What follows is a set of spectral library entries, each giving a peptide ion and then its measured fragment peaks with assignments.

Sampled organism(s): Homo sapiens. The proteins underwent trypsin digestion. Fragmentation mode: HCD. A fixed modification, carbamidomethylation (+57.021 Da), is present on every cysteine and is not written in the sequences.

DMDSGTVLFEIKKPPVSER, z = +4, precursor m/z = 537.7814
120.081 140 immonium F
129.103 306
147.113 70
153.066 96
159.092 49
171.077 952
175.072 162
175.119 68 y1
185.165 50
203.067 151
219.080 999 a2
221.079 51
229.065 62 b2-H2O
233.165 64
240.134 59
242.078 74
242.187 80
247.075 263 b2
257.198 51
260.197 286
261.160 74
277.119 131
281.052 160
282.052 112
283.051 60
299.062 449
301.060 202
327.165 48
342.688 170 y6^2+
343.125 107
361.136 87 internal DSGT
362.102 78 b3
371.230 104 internal EIK
390.202 138 internal LFE
416.038 94
417.035 85
442.192 85
473.283 49
474.274 46
485.242 109
504.108 143
520.141 53
521.141 54
527.330 47 y9^2+
587.314 136 y5
628.683 74
629.010 49
649.393 539
650.302 61
665.382 130 y11^2+
678.824 51
684.369 519 y6
691.823 153
700.829 129
721.923 203 y12^2+
741.358 67
741.858 73
748.461 94
750.363 116
759.474 46
771.457 162 y13^2+
812.465 110 y7
850.492 146 y15^2+
940.559 52 y8
Confidence: almost certain, 99%

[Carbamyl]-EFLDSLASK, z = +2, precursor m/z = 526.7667
120.081 352 immonium F
129.102 232 y1-H2O
130.086 119 y1-NH3
136.076 117
141.066 131
145.061 463 a1
147.113 234 y1
157.097 51
159.092 67
169.134 40
170.060 46
173.056 999 b1
173.128 117
175.119 117
187.108 79
201.124 131 y4-NH3^2+
203.066 40 internal DS
215.139 69
216.134 83 y2-H2O
229.118 119 internal LD
231.113 167
233.165 205 internal FL-CO
234.145 381 y2
244.109 42
244.165 47
249.124 219
254.150 60 internal SLA-H2O
257.092 47
259.107 41
260.197 82
261.160 103 internal FL
270.145 64
272.161 68 internal SLA
275.102 65
277.119 65
287.172 80 y3-H2O
298.140 250 internal LDS-H2O
305.182 372 y3
316.150 272 internal LDS
320.124 224 b2
326.119 56
341.182 44
369.177 39
373.281 111
376.186 88 internal FLD
383.229 50
387.187 115 internal DSLA
411.225 47
418.266 110 y4
441.217 51
445.209 63
463.219 62 internal FLDS
487.288 71 y5-H2O
500.274 40
505.298 366 y5
530.298 41
530.350 43
548.311 56
602.315 144 y6-H2O
620.325 774 y6
645.379 50
715.397 82 y7-H2O
733.409 395 y7
880.479 295 y8
Confidence: almost certain, 99%

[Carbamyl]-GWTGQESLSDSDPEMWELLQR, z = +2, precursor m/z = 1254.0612
147.567 36
159.092 136 immonium W
161.345 35
167.886 36
169.061 36
175.119 183 y1
206.434 38
258.109 68 internal QE
271.105 73
287.114 128 b2
287.135 110 internal TGQ
303.177 166 y2
315.131 66 internal GQE
324.842 36
327.130 51 internal QES-H2O
345.141 38 internal QES
358.144 80 internal PEM
384.150 63
388.162 167 b3
416.262 193 y3
427.173 116 b4-H2O
445.181 49 b4
462.208 38
466.055 44
529.345 191 y4
638.309 37
658.389 122 y5
672.674 36
676.252 40
685.263 59 b6-NH3
702.288 90 b6
746.317 56
771.311 35 b7-H2O
786.355 57
838.900 36
844.471 149 y6
845.259 35
874.639 38
877.031 35
889.337 49
911.435 35
972.017 36
975.503 123 y7
1090.443 37
1101.505 37
1187.123 34
1201.603 999 y9
1273.474 35
1316.651 59
1324.417 36
1385.676 38
1403.662 150 y11
1404.525 39
1404.687 96
1414.282 34
1438.372 57
1518.683 144 y12
1519.721 65
1605.718 307 y13
1609.015 37
1718.841 83
1805.836 156 y15
1806.874 89
1934.907 56
Confidence: almost certain, 99%